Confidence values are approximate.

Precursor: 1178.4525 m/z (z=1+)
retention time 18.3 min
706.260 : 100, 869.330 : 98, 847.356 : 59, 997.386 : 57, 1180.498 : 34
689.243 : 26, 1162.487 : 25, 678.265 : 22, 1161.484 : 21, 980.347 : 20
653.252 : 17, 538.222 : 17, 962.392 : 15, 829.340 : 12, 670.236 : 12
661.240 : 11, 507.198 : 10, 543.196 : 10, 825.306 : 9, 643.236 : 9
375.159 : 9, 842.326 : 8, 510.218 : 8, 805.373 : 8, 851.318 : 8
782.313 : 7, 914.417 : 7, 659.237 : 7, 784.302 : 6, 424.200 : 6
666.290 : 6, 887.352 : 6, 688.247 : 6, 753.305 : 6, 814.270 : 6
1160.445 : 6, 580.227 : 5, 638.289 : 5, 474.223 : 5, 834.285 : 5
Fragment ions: 847.356 y6 | 962.392 y7 | 543.196 b5 | 706.260 b6 | 869.330 b7 | 997.386 b8 | 688.247 b6-H2O | 689.243 b6-NH3 | 851.318 b7-H2O | 980.347 b8-NH3 | 678.265 a6 | 1160.445 precursor-H2O | 375.159 int. PNY | 538.222 int. PNYY | 666.290 int. PNYYQ
Interpretation: SEDPNYYQY
Reliability: almost certain, 99%
Modified residues: none; Elemental formula: C53H67N11O20; Error: -9.5 ppm; Matched intensity: 64%; Backbone bonds with an ion: 6 of 8; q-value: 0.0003; Measured neutral mass: 1177.445 Da

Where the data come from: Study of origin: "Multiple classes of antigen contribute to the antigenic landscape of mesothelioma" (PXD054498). The specimen is from Homo sapiens. Conditions of this sample: material: pleural effusion cells; clinical group: epithelioid malignant pleural mesothelioma; extract: HLA class I peptides (W6/32 immunoprecipitation). No digest: the peptides were measured without adding a protease. The experiment used Bruker Daltonics timsTOF series as its mass spectrometer.